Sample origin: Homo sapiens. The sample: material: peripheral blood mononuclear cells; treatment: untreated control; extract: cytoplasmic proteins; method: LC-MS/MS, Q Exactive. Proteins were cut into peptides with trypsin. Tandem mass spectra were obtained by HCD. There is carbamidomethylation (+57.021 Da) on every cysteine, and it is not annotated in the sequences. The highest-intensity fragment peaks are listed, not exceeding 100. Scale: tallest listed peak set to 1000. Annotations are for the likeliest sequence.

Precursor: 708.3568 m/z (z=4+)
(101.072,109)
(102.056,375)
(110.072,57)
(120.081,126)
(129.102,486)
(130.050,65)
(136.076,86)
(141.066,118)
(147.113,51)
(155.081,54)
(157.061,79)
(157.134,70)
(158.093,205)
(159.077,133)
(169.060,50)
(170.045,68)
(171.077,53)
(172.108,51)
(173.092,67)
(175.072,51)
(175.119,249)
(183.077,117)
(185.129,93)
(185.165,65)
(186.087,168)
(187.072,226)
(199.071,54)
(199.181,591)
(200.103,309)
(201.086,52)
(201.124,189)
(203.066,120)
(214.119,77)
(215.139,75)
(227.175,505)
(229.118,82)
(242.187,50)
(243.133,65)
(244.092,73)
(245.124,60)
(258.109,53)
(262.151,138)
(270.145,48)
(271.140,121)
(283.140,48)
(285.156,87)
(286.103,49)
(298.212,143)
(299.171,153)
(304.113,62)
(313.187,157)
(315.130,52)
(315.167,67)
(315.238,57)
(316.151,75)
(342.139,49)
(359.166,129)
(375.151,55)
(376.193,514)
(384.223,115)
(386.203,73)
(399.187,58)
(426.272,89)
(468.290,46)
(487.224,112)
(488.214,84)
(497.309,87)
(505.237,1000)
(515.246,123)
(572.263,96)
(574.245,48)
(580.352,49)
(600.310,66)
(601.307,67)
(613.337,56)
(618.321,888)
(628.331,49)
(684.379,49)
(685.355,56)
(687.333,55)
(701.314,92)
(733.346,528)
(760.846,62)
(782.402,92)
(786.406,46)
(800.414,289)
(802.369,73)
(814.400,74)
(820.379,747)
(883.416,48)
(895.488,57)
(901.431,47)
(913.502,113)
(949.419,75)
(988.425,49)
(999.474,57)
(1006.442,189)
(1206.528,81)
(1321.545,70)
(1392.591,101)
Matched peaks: 101.07 is imm(Q), 102.06 is imm(E), 155.08 is internal AT-H2O, 157.13 is internal LA-CO, 158.09 is y1-NH3, 159.08 is internal AD-CO, 172.11 is internal AQ-CO, 173.09 is internal AT, 175.07 is internal SD-CO, 175.12 is y1, 183.08 is internal AE-H2O, 185.13 is internal LA, 186.09 is internal NA, 187.07 is internal AD, 199.18 is a2, 200.10 is internal AQ, 201.09 is internal AE, 201.12 is internal DL-CO, 203.07 is internal SD, 214.12 is internal VN, 215.14 is internal LE-CO, 227.18 is b2, 229.12 is internal DL, 242.19 is internal IK, 243.13 is internal LE, 244.09 is internal EN, 245.12 is y2-NH3, 258.11 is internal ADA, 262.15 is y2, 271.14 is internal AQA, 285.16 is internal VNA, 286.10 is internal TSD-H2O, 298.21 is b3, 299.17 is internal NAI, 304.11 is internal TSD, 313.19 is internal LAQ, 315.17 is internal KAD, 316.15 is internal SDL, 359.17 is y3-NH3, 375.15 is internal ATSD, 376.19 is y3, 384.22 is internal LAQA, 386.20 is internal KADA, 426.27 is b4, 487.22 is y4-H2O, 488.21 is y4-NH3, 497.31 is b5, 505.24 is y4, 600.31 is y5-H2O, 618.32 is y5, 733.35 is y6, 760.85 is y14++, 782.40 is b8-H2O, 800.41 is b8, 802.37 is y7-H2O, 820.38 is y7, 895.49 is b9-H2O, 913.50 is b9, 949.42 is y8, 988.43 is y9-H2O, 1006.44 is y9, 1206.53 is y11, 1321.55 is y12, 1392.59 is y13
Leading candidate: ILAQATSDLVNAIKADAEGESDLENSR
Confidence in the match: 0.99
Chemical formula: C117H196N34O47
Calculated monoisotopic mass: 2829.3992 Da
Mass error: -0.4 ppm
Explained intensity: 80%
Protein match: Talin-1 (TLN1, Q9Y490)
Protein's organism: Homo sapiens
Order not fixed by the main ion series: T6-D8, V10-I13, A17-E18